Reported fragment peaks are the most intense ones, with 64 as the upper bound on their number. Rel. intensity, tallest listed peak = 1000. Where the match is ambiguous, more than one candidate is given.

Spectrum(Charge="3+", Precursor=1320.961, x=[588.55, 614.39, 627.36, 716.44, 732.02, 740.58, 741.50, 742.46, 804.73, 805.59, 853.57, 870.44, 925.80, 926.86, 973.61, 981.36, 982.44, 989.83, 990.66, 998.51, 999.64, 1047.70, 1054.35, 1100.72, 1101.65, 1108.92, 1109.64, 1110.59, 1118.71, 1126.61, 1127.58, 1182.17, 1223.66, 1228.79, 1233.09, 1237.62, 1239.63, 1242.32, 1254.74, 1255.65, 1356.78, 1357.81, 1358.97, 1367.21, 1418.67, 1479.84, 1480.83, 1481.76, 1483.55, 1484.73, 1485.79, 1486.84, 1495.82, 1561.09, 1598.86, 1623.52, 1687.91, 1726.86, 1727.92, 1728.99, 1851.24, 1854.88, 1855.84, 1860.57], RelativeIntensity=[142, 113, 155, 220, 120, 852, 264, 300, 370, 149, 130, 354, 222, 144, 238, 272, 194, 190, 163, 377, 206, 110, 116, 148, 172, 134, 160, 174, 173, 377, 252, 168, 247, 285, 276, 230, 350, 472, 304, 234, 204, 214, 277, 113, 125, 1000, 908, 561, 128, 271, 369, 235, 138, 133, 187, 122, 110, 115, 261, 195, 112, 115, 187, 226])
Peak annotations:
  614.39 y(5)+
  742.46 y(6)+
  870.44 y(7)+
  998.51 y(8)+
  1126.61 y(9)+
  1254.74 y(10)+
  1479.84 y(12)+
  740.58 y(12)++
  804.73 y(13)++
  989.83 y(16)++
  1054.35 y(17)++
  1182.17 y(19)++
  1367.21 y(22)++
  1623.52 y(26)++
  588.55 b(5)+
  716.44 b(6)+
  1100.72 b(9)+
  1228.79 b(10)+
  1356.78 b(11)+
  1484.73 b(12)+
  1598.86 b(13)+
  1726.86 b(14)+
  1854.88 b(15)+
  853.57 y(7)-NH3+
  1237.62 y(10)-NH3+
  999.64 y(8)+ iso1
  1127.58 y(9)+ iso1
  1255.65 y(10)+ iso1
  1357.81 b(11)+ iso1
  1480.83 y(12)+ iso1
Best match: FQALQQQQQQQQNQQQQN(deam)QQPQQQQQQQQNPK
Match probability: 25%
Alternatives: FQALQQQQQQQQNQQQQNQQ(deam)PQQQQQQQQNPK - 20%; FQALQQQQQQQQNQQQQNQ(deam)QPQQQQQQQQNPK - 15%; FQALQQQQQQQQNQQQQNQQPQQQQ(deam)QQQQNPK - 10%
Observed mass: 3959.861 Da

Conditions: Source species: Saccharomyces cerevisiae. The sample: material: Snf2-GFP affinity purification; extract: GFP nanobody pull-down, in-gel trypsin digest. Enzyme used for proteolysis: trypsin. Instrument | Orbitrap Fusion. Expect fragment mass errors of up to 0.5 m/z.